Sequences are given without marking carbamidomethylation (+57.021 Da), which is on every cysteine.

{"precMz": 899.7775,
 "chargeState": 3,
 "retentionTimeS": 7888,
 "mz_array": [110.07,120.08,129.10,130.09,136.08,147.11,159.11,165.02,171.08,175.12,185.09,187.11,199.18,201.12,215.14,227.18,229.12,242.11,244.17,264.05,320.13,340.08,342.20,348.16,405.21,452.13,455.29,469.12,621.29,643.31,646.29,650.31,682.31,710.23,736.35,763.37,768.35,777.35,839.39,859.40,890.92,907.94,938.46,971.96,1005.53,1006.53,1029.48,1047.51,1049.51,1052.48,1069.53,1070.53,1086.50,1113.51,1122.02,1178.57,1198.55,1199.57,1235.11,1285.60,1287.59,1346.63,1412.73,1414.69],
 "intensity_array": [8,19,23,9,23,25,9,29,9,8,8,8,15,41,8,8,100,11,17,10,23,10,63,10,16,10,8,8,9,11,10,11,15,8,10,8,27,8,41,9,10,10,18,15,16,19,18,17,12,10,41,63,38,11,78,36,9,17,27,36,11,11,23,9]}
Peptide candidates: {"VEILANDQGNRTTPSYVAFTDTER": "50%", "VEIIANDQGNRTTPSYVAFTDTER": "50%"}
Fragment ions (best match):
120.08 → Imm-F
136.08 → Imm-Y
175.12 → y1
185.09 → int PS
199.18 → int IL-28
201.12 → a2
227.18 → int IL
229.12 → b2
342.20 → b3
348.16 → int PSY
405.21 → y3
455.29 → b4
621.29 → y5
643.31 → y11^2
768.35 → y6
839.39 → y7
907.94 → y16^2
938.46 → y8
971.96 → y17^2
1029.48 → y18^2
1086.50 → y19^2
1113.51 → y20-17^2
1122.02 → y20^2
1178.57 → y21^2
1235.11 → y22^2
1285.60 → y11
1412.73 → b13

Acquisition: Derived from Homo sapiens. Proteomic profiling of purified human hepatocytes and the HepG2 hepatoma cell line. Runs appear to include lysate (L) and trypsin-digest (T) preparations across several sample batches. Recorded for this sample: method: Q Exactive, LC-MS/MS. Protease for the digest: trypsin. The peptide ions were fragmented by HCD.